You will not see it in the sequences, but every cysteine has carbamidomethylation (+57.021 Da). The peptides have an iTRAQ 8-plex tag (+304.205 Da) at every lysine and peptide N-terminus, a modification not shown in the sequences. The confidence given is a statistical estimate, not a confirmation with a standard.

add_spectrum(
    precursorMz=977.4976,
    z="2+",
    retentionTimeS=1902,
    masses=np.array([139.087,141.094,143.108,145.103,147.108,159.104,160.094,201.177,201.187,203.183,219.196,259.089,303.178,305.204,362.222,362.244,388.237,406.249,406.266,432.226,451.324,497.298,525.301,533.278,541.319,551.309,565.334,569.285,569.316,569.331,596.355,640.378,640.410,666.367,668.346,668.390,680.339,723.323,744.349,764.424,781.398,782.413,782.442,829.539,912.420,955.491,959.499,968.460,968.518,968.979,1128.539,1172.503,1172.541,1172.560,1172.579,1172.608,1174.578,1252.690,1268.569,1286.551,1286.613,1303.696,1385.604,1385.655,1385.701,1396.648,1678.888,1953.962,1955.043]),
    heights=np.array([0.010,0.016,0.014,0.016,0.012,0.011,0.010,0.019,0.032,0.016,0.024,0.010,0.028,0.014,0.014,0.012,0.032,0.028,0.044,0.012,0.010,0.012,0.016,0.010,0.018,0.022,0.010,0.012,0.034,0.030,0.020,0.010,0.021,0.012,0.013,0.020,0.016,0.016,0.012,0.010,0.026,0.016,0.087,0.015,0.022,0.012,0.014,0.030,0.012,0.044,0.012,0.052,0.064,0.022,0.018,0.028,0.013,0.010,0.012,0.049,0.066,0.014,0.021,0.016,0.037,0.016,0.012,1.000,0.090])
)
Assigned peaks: y3 (303.178) | y4 (432.226) | y5 (533.278) | y6 (680.339) | y7 (781.398) | y8 (912.420) | y10 (1172.541) | y12 (1385.655) | b1 (406.266) | b2 (569.316) | b3 (668.390) | b4 (782.442) | y11-H2O (1268.569) | b2-H2O (551.309) | b4-H2O (764.424) | a2 (541.319) | p-NH3²⁺ (968.979) | p (1953.962)
Possible sequences:
#1 TYVNPYMTFTEAGR - high
Molecular formula: C81[13C]7H132N21[15N]O26S; Intensity explained: 59%; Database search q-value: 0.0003; Measured neutral mass: 1952.981 Da; Order not fixed by the main ion series: P5-Y6, A12-R14

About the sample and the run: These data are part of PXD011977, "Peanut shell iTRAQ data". Organism: Arachis hypogaea. Experimental condition: run type: fraction series; material: shell; extract: high-pH reversed-phase peptide fraction; itraq channels: mixed treatment conditions. Enzyme used for proteolysis: trypsin. The data come from TripleTOF 5600.